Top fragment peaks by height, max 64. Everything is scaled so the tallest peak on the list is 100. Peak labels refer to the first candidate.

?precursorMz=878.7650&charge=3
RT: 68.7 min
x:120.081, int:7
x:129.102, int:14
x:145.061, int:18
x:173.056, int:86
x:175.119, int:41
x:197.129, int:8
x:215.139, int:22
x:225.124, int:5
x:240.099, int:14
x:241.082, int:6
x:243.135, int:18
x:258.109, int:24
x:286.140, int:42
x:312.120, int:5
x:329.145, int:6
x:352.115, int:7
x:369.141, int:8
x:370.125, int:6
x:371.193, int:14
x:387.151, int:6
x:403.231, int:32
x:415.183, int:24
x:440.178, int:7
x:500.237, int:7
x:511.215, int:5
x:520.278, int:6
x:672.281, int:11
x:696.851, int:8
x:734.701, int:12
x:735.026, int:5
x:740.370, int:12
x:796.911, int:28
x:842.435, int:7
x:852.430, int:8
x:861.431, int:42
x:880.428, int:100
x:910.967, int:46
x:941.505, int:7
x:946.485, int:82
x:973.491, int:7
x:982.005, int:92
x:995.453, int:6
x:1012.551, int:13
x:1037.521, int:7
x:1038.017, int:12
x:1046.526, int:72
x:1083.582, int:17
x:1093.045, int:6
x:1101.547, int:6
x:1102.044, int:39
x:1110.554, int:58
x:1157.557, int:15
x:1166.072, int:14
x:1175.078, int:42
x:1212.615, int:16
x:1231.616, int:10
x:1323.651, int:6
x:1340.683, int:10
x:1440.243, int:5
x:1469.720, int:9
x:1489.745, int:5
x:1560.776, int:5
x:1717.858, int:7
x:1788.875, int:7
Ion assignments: {"a1+": 145.061, "b1+": 173.056, "y1+": 175.119, "int IE-CO": 215.139, "int IE-H2O": 225.124, "int EQ-H2O": 240.099, "int IE": 243.135, "int EQ": 258.109, "b2+": 286.140, "int QEA": 329.145, "int EQE-H2O": 369.141, "int IEQ": 371.193, "int EQE": 387.151, "y3+": 403.231, "b3+": 415.183, "int IEQE": 500.237, "b5+": 672.281, "y11++": 696.851, "y12++": 740.370, "y13++": 796.911, "y14-H2O++": 852.430, "y14++": 861.431, "y7+": 880.428, "y15++": 910.967, "y16++": 946.485, "y17-NH3++": 973.491, "y17++": 982.005, "y8+": 995.453, "y18-H2O++": 1037.521, "y18-NH3++": 1038.017, "y18++": 1046.526, "y19-H2O++": 1101.547, "y19-NH3++": 1102.044, "y19++": 1110.554, "y20-H2O++": 1166.072, "y20++": 1175.078, "y21++": 1231.616}
Top hit: (carb)-EIEQEAAVELSQLRDPQHDLDR (confidence 0.99)
PTMs: carbamylation on the N-terminus
Elemental formula: C109H176N34O42
Share of listed intensity explained: 83%
Source protein: Cytochrome b-c1 complex subunit Rieske, mitochondrial (UQCRFS1, P47985)
Location: 183-204

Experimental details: The sample material stems from Homo sapiens. Sample conditions: clinical group: histologically normal; time: adult; material: natural killer cells; extract: basic reversed-phase peptide fractionation; method: basic reversed-phase fractionation, LTQ Orbitrap Elite; fraction: 20. The peptides come from proteins digested with trypsin. Fragmented using HCD.